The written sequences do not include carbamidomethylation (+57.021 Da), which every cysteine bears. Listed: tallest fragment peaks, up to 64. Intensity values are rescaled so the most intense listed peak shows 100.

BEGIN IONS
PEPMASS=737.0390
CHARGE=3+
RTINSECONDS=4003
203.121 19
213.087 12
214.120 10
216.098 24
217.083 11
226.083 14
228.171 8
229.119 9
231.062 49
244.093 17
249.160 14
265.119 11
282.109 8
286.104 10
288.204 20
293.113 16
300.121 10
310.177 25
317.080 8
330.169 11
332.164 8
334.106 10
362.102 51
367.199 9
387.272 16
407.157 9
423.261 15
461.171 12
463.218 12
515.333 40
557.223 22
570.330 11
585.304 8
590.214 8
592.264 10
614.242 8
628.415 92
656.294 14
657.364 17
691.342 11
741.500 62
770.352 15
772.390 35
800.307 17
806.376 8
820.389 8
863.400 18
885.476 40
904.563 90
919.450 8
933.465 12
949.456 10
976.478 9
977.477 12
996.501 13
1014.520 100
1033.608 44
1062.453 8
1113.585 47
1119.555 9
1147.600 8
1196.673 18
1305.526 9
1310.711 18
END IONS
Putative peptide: NEPDSAGEVNYEYILQVIR
Probability: 0.90
Other candidates: none found
Modified residues: none
Chemical formula: C97H149N25O34
Calculated monoisotopic mass: 2208.0699 Da
Matched intensity: 41%
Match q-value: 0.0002
Protein: Putative hydroxypyruvate isomerase (LOC113520364, A0A6J1WYK7)
Location: 226-244
Organism: Galleria mellonella
Neutral mass: 2208.095 Da
Residues whose order the peaks leave open: N1-E2, P3-A6, G7-E8, I18-R19
Ions assigned:
216.098,a2
226.083,b2-H2O
244.093,b2
282.109,int PDS-H2O
288.204,y2
300.121,int PDS
387.272,y3
407.157,int NYE
515.333,y4
557.223,int PDSAGE
614.242,b6
628.415,y5
741.500,y6
800.307,b8
904.563,y7
1033.608,y8
1196.673,y9
1305.526,b12
1310.711,y10

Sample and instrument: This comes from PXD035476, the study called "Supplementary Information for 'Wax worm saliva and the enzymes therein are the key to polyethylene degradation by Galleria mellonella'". The biological source of the sample is Galleria mellonella. Saliva diluted in Tris-Cl/NaCl/DTT/glycerol buffer; tryptic peptides separated on Easy-nLC 1000 with PepMap C18 (15 cm), 60 min gradient; Q Exactive HF, data-dependent top-15 HCD, positive mode; Sequest/Proteome Discoverer search. Experimental condition: material: saliva; time: larva; medium: beeswax. Digestion of the proteins employed trypsin. Acquired on Q Exactive HF.